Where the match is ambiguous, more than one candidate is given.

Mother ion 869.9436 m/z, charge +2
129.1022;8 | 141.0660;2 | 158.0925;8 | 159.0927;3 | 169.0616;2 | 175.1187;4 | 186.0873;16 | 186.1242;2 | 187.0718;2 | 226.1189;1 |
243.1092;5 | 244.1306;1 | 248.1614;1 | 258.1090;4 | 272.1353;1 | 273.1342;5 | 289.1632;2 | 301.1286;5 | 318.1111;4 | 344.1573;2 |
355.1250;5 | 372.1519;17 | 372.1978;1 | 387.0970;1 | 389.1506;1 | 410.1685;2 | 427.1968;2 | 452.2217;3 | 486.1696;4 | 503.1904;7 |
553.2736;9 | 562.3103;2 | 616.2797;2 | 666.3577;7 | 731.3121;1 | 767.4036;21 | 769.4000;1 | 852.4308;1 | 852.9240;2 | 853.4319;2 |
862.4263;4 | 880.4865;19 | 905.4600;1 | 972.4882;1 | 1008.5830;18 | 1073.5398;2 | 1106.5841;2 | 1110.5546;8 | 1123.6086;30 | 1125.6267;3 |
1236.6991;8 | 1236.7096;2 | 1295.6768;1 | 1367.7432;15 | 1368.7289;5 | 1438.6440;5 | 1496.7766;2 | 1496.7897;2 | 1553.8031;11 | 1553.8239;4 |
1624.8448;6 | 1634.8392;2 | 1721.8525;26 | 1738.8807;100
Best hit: NAGEMIDKLTLTYNR
Estimated confidence: 0.99
PTMs: none
Molecular formula: C74H123N21O25S
Precursor error: +0.4 ppm
Share of listed intensity explained: 77%
Protein's organism: Nematostella vectensis
Observed mass: 1737.873 Da
Interpreted peaks: p = 1738.88, y9 = 1123.61, y6 = 767.40, y7 = 880.49, y8 = 1008.58, b4 = 372.15, b2 = 186.09, y11 = 1367.74, y13 = 1553.80, y4 = 553.27, y10 = 1236.70, a2 = 158.09, y5 = 666.36, b5 = 503.19, y14 = 1624.84, b3 = 243.11, b4-NH3 = 355.13, int. AGE = 258.11, y1 = 175.12, int. GEM = 318.11, b5-NH3 = 486.17, y3 = 452.22, y12 = 1496.78, b2-NH3 = 169.06, int. GE = 187.07, a4 = 344.16, y9-NH3 = 1106.58, y2 = 289.16, y9^2 = 562.31, b10 = 1073.54, b6 = 616.28, b7 = 731.31, y2-NH3 = 272.14, b9 = 972.49, int. DK = 244.13, int. AGEM = 389.15

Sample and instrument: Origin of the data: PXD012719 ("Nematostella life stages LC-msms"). Species sampled: Nematostella vectensis. Eggs dejellied with cysteine; lysis in 8 M urea/ammonium bicarbonate, DTT/iodoacetamide, trypsin digestion, C18 StageTip desalting; nanoUHPLC 180-min gradient on 50 cm PepMap C18, Q Exactive Plus, data-dependent top-15 HCD. Peptides were generated by digestion with trypsin. Peaks come from MaxQuant's processed lists, in which most multiply charged fragments are given as 1+.